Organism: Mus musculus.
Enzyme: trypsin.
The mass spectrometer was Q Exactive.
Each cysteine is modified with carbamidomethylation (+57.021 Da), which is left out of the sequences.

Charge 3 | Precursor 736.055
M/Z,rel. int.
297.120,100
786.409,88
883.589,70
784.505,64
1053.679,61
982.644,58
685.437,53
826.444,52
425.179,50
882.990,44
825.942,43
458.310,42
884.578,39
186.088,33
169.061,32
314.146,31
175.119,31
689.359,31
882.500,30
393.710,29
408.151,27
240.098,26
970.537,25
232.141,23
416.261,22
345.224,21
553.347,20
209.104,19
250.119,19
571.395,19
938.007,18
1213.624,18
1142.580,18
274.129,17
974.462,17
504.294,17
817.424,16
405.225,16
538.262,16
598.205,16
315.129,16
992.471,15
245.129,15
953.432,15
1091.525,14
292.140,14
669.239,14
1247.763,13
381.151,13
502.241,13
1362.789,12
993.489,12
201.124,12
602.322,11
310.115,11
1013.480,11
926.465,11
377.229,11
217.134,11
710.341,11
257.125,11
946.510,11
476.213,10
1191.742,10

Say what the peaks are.
175.12 is y1 +R, 232.14 is y2 +G, 345.22 is y3 +I, 458.31 is y4 +L, 571.40 is y5 +I, 685.44 is y6 +N, 784.51 is y7 +V, 982.64 is y9 +VV, 1053.68 is y10 +A, 1247.76 is y12 +GH, 1362.79 is y13 +D, 825.94 is y15^2+ +CQ, 946.51 is y17^2+ +QL, 315.13 is b3 +EGQ, 817.42 is y15-17^2+, 938.01 is y17-17^2+, 169.06 is b2-18, 297.12 is b3-18, 425.18 is b4-18, 538.26 is b5-18, 186.09 is int. GQ, 209.10 is int. HA, 257.13 is int. QQ, 310.12 is int. DGH, 314.15 is int. GQQ, 381.15 is int. DGHA, 826.44 is y15^2+ M+1

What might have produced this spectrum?
EGQQLCQDGHAVVVNILIGR, secure, 99%
Likely also present: GPHLVQSDGTVPFWAHAGNAIPSADQIR/4 at m/z 736.13, with 292.14 is b3, 405.23 is b4, 416.26 is y3, 504.29 is b5, 689.36 is y6, 786.41 is y7, 970.54 is y9